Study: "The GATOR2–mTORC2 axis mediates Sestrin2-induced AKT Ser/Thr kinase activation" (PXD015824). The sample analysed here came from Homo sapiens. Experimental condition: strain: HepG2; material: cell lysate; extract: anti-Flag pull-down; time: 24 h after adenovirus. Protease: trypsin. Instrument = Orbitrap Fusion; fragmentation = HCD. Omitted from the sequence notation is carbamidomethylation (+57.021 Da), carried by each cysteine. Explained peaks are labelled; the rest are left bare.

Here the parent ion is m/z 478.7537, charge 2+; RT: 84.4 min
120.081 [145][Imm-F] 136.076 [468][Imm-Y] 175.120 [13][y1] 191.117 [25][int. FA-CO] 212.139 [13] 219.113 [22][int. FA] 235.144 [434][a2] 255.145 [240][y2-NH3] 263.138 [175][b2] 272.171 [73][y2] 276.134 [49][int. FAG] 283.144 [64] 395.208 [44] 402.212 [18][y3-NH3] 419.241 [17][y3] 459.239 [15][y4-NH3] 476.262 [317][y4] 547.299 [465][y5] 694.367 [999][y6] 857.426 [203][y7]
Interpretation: VYFAGFPR (confidence 0.99)
Calculated mass: 955.4916 Da | Bond coverage: 7 of 7 | Residues whose order the peaks leave open: none